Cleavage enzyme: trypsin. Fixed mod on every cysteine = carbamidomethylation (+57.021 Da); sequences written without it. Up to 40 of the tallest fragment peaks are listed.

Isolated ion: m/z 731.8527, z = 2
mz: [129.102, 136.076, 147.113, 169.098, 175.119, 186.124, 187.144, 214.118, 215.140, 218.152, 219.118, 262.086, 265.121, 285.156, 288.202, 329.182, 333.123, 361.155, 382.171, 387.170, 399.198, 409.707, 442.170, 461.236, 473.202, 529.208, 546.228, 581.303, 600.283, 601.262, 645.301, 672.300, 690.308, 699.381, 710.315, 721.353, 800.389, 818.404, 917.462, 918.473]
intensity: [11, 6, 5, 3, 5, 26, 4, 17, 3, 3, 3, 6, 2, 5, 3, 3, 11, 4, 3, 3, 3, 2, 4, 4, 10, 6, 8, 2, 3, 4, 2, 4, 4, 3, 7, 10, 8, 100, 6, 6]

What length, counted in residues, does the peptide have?
Length: 13 residues.

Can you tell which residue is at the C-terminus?
K (lysine).

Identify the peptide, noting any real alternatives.
NVANM(ox)VPPYDQAK (confidence 99%)

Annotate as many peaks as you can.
{"129.102": "y1-H2O+", "136.076": "imm Y", "147.113": "y1+", "186.124": "a2+", "214.118": "b2+", "218.152": "y2+", "262.086": "NM(ox) internal", "285.156": "b3+", "329.182": "y3-NH3+", "333.123": "ANM(ox) internal", "361.155": "NM(ox)V internal", "382.171": "b4-NH3+", "399.198": "b4+", "409.707": "y7++", "461.236": "y4+", "473.202": "PPYD internal", "529.208": "b5-NH3+", "546.228": "b5+", "581.303": "b6-CH4SO+", "601.262": "PPYDQ internal", "645.301": "b6+", "672.300": "PPYDQA internal", "721.353": "y6+", "800.389": "y7-H2O+", "818.404": "y7+", "917.462": "y8+", "918.473": "y8+ isotope"}